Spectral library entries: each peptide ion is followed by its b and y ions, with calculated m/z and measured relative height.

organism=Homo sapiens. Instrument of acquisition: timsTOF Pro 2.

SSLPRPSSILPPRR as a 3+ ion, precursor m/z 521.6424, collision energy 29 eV
263.1664 <430> y_4 2+;
406.7167 <393> b_8 2+;
428.2728 <333> y_3;
463.2587 <333> b_9 2+;
463.2825 <285> y_8 2+;
511.8089 <436> y_9 2+;
525.3256 <1000> y_4;
541.3093 <194> b_5;
568.3271 <113> b_11 2+;
638.3621 <145> b_6;
638.3859 <425> y_11 2+;
638.4097 <317> y_5;
694.9041 <274> b_13 2+;
694.9279 <317> y_12 2+;
725.3940 <365> b_7;
751.4937 <113> y_6;
812.4261 <387> b_8;
925.5101 <360> b_9;
1038.5942 <134> b_10

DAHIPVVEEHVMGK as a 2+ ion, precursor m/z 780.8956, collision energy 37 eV
324.1302 <934> b_3;
434.2432 <118> y_4;
437.2143 <633> b_4;
571.3021 <197> y_5;
633.3355 <101> b_6;
700.3447 <156> y_6;
732.4039 <129> b_7;
829.3873 <121> y_7;
928.4557 <82> y_8;
990.4891 <203> b_9;
1124.5769 <1000> y_10;
1127.5480 <63> b_10;
1226.6165 <27> b_11;
1237.6609 <71> y_11

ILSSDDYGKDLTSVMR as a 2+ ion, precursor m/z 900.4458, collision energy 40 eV
314.2074 <515> b_3;
405.2278 <1000> y_3;
492.2599 <664> y_4;
593.3076 <644> y_5;
631.2933 <317> b_6;
706.3916 <416> y_6;
821.4186 <475> y_7;
851.3781 <653> b_8;
949.5135 <109> y_8;
979.4731 <99> b_9;
1006.5350 <109> y_9;
1094.5000 <307> b_10;
1169.5983 <495> y_10;
1207.5841 <535> b_11;
1573.7163 <495> y_14

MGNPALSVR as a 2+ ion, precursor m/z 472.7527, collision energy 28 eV
303.1122 <263> b_3;
361.2194 <116> y_3;
400.1649 <263> b_4;
474.3035 <227> y_4;
545.3406 <439> y_5;
584.2861 <66> b_6;
642.3933 <1000> y_6;
756.4363 <369> y_7;
813.4577 <359> y_8

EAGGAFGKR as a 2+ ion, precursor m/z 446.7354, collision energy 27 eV
201.0870 <13> b_2;
258.1085 <13> b_3;
303.2139 <31> y_2;
315.1299 <59> b_4;
360.2354 <266> y_3;
386.1670 <32> b_5;
507.3038 <443> y_4;
533.2354 <23> b_6;
578.3409 <157> y_5;
590.2569 <5> b_7;
635.3624 <228> y_6;
692.3839 <1000> y_7;
718.3519 <18> b_8;
763.4210 <193> y_8

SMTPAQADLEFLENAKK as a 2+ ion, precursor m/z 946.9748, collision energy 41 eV
219.0798 <951> b_2;
320.1275 <820> b_3;
488.2173 <590> b_5;
589.3304 <672> y_5;
687.3130 <853> b_7;
702.4145 <606> y_6;
849.4828 <738> y_7;
915.4241 <639> b_9;
978.5255 <1000> y_8;
1044.4667 <508> b_10;
1091.6095 <935> y_9;
1191.5350 <623> b_11;
1206.6365 <344> y_10;
1277.6736 <590> y_11;
1405.7322 <197> y_12

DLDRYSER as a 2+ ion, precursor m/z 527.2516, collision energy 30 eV
229.1183 <253> b_2;
344.1452 <298> b_3;
391.1936 <588> y_3;
500.2463 <204> b_4;
554.2569 <363> y_4;
663.3097 <261> b_5;
710.3580 <41> y_5;
750.3417 <290> b_6;
825.3849 <94> y_6;
879.3843 <1000> b_7

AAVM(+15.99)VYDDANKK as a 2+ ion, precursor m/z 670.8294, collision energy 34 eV
242.1499 <124> b_3;
389.1853 <236> b_4;
389.2507 <194> y_3;
460.2878 <162> y_4;
488.2537 <79> b_5;
575.3148 <164> y_5;
651.3171 <56> b_6;
690.3417 <214> y_6;
766.3440 <113> b_7;
853.4050 <1000> y_7;
952.4081 <117> b_9;
952.4734 <209> y_8;
1099.5088 <101> y_9

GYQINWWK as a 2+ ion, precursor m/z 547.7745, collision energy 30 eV
333.1921 <228> y_2;
349.1506 <512> b_3;
462.2347 <406> b_4;
519.2714 <431> y_3;
576.2776 <219> b_5;
633.3143 <1000> y_4;
746.3984 <512> y_5;
762.3569 <463> b_6;
874.4570 <528> y_6;
948.4363 <471> b_7

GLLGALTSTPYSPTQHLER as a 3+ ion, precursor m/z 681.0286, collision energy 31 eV
412.2554 <674> b_5;
417.2456 <419> y_3;
554.3045 <496> y_4;
565.7831 <550> y_9 2+;
614.3094 <535> y_10 2+;
626.3872 <287> b_7;
664.8333 <589> y_11 2+;
682.3631 <488> y_5;
708.3493 <504> y_12 2+;
758.8732 <264> y_13 2+;
783.4108 <465> y_6;
815.4152 <364> y_14 2+;
850.9338 <520> y_15 2+;
879.4445 <1000> y_16 2+;
880.4636 <364> y_7;
935.9865 <527> y_17 2+;
1161.6150 <209> b_12;
1227.6117 <341> y_10;
1415.6914 <264> y_12

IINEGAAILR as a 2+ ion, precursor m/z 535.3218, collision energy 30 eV
227.1754 <106> b_2;
288.2030 <48> y_2;
341.2183 <87> b_3;
401.2871 <108> y_3;
470.2609 <28> b_4;
472.3242 <146> y_4;
527.2824 <19> b_5;
543.3613 <97> y_5;
598.3195 <57> b_6;
600.3828 <338> y_6;
669.3566 <98> b_7;
729.4254 <295> y_7;
782.4407 <10> b_8;
843.4683 <1000> y_8;
956.5524 <101> y_9

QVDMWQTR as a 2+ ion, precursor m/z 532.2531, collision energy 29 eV
276.1666 <201> y_2;
343.1612 <82> b_3;
404.2252 <718> y_3;
474.2017 <132> b_4;
590.3045 <1000> y_4;
721.3450 <644> y_5;
788.3396 <61> b_6;
836.3719 <662> y_6;
935.4404 <140> y_7

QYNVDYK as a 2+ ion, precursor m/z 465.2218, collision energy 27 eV
292.1292 <267> b_2;
310.1761 <888> y_2;
406.1721 <267> b_3;
425.2031 <961> y_3;
505.2405 <320> b_4;
524.2715 <422> y_4;
620.2675 <214> b_5;
638.3144 <1000> y_5;
783.3308 <340> b_6;
801.3777 <286> y_6

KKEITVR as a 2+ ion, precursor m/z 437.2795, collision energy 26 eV
257.1972 <77> b_2;
274.1874 <99> y_2;
375.2350 <139> y_3;
386.2398 <96> b_3;
488.3191 <147> y_4;
499.3239 <39> b_4;
600.3715 <78> b_5;
617.3617 <837> y_5;
699.4399 <97> b_6;
745.4567 <1000> y_6